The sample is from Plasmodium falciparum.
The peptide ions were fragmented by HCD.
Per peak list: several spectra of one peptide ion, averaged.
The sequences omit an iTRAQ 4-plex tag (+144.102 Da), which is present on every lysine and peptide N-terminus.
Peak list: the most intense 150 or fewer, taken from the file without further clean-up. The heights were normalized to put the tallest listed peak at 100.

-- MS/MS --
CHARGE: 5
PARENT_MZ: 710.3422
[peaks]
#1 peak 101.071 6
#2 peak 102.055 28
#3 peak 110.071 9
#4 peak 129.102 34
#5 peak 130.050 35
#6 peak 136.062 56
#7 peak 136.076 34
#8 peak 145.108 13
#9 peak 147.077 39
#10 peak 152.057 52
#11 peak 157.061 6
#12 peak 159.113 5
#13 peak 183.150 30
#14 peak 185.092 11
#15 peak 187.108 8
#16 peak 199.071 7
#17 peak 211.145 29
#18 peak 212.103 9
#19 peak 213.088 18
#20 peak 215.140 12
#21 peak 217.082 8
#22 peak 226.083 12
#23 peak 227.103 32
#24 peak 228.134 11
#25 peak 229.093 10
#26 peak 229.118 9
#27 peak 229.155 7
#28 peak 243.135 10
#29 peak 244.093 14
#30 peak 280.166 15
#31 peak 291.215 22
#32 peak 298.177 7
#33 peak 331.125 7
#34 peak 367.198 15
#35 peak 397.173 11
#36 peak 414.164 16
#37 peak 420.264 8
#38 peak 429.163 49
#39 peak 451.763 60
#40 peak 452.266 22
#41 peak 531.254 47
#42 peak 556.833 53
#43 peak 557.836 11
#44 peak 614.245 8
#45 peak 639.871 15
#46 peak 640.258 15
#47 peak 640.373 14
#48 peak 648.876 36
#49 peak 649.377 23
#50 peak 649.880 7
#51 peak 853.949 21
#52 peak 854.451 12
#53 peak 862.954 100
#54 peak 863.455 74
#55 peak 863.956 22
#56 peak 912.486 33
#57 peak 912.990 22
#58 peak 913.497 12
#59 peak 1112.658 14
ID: SPSDVKPLPSPDTDVPLSSVEIENPETS[Phospho]DQ
Conf.: outside chance
Not ruled out: SPSDVKPLPS[Phospho]PDTDVPLSSVEIENPETSDQ [outside chance]; SPSDVKPLPSPDTDVPLS[Phospho]SVEIENPETSDQ [outside chance]; SPSDVKPLPSPDTDVPLSS[Phospho]VEIENPETSDQ [outside chance]
Localization is not certain.
Fragment assignments, assuming the first:
y1	147.077
b4	531.254
b6(2+)	451.763
b8	1112.658
b8(2+)	556.833
b10(2+)	648.876
b14(2+)	862.954
b15(2+)	912.486
y1-17	130.050
y2-18	244.093
y3-98	331.125
b10-18(2+)	639.871
b14-18(2+)	853.949
internal SV-28	159.113
internal PL-28	183.150
internal PS	185.092
internal SV	187.108
internal DT-18	199.071
internal PL	211.145
internal NP	212.103
internal PD	213.088
internal EI-28	215.140
internal DT	217.082
internal PE	227.103
internal VE	229.118
internal EI	243.135
internal LPS-18	280.166
internal LPS	298.177
internal PSPD	397.173
internal PDTD	429.163
imm(Q)	101.071
imm(E)	102.055
intact tag	145.108
b6(2+)+i	452.266
b10-18(2+)+i	640.373
b10(2+)+i	649.377
b10(2+)+2i	649.880
b14-18(2+)+i	854.451
b14(2+)+i	863.455
b14(2+)+2i	863.956
b15(2+)+i	912.990
b15(2+)+2i	913.497